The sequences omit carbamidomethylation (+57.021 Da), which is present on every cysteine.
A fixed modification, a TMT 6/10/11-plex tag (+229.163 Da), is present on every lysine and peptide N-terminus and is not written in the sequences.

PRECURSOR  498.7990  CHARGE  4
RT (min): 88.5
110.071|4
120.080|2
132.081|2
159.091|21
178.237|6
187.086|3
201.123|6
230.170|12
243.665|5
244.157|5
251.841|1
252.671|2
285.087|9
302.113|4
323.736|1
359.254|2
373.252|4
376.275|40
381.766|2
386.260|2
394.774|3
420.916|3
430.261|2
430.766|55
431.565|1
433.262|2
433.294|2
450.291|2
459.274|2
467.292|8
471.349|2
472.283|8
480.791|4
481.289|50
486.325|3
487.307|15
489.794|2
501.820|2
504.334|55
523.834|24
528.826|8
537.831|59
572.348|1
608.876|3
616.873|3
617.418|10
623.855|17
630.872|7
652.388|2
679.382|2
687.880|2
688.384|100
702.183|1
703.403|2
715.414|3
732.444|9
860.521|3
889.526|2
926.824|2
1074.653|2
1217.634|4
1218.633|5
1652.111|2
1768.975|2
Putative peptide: KSADTLWDIQK
How sure: 99%
PTMs: only the fixed ones
Formula: C82[13C]12H153N18[15N]3O25
Calculated monoisotopic mass: 1991.1660 Da
Error: +0.4 ppm
Matched intensity: 76%
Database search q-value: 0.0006
Protein match: L-lactate dehydrogenase (LDHB, A0ABI7YQD8)
Position in protein: 336-346
Precursor neutral mass: 1991.167 Da
Stretches of unproven order: K1-A3
Labelled peaks:
W immonium: 159.091
intact tag: 230.170
y2-NH3++: 244.157
y2++: 252.671
int(WD): 302.113
b3++: 373.252
y1: 376.275
b4++: 430.766
b5-H2O++: 472.283
b5++: 481.289
y2-H2O: 486.325
y2-NH3: 487.307
y2: 504.334
b6-H2O++: 528.826
b6++: 537.831
y3: 617.418
b7++: 630.872
b8-H2O++: 679.382
b8++: 688.384
y4-NH3: 715.414
y4: 732.444
b4: 860.521
b6: 1074.653

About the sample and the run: Organism of origin: Felis catus. Sample conditions: material: kidney medulla. The protease used was trypsin. The instrument used was Orbitrap Fusion Lumos.